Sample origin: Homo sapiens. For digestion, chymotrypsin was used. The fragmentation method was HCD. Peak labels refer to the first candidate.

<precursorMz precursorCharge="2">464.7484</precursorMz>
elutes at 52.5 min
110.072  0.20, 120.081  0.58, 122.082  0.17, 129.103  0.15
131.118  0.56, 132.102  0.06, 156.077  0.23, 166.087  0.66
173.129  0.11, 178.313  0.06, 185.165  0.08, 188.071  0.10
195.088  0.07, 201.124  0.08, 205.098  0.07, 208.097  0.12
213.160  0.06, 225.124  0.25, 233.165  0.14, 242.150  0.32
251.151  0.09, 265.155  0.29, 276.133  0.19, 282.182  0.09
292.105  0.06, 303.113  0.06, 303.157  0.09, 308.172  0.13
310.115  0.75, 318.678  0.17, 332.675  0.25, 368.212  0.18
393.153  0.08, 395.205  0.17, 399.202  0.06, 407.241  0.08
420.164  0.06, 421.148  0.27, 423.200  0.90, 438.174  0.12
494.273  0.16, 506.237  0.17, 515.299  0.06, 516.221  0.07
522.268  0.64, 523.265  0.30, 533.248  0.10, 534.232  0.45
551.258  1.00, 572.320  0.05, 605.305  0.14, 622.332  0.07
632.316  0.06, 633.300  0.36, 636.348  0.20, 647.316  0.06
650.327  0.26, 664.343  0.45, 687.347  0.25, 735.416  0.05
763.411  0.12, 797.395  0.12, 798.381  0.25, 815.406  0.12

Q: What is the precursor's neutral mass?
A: 927.482 Da, the result of (m/z minus 1.00728) times 2.

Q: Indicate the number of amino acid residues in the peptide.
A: 8 residues long.

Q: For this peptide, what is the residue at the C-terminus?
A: Phenylalanine [F].

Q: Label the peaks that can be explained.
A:
y1 +F	166.087
y2 +V	265.155
y4 +HL	515.299
y5 +G	572.320
y6 +D	687.347
y7 +Q	815.406
b2 +LQ	242.150
b5 +DGH	551.258
b5^2	276.133
b6 +L	664.343
b6^2	332.675
b7 +V	763.411
y7-H2O	797.395
y7-NH3	798.381
y7-H2O^2	399.202
b2-NH3	225.124
b5-H2O	533.248
b5-NH3	534.232
b6-NH3	647.316
a5	523.265
a6	636.348
a7	735.416
LV-CO internal	185.165
GH internal	195.088
LV internal	213.160
HL internal	251.151
GHL internal	308.172
DGH internal	310.115
GHLV internal	407.241
DGHL internal	423.200
QDGH internal	438.174
immonium H	110.072
immonium F	120.081

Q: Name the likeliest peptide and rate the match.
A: LQDGHLVF - very strong, 99%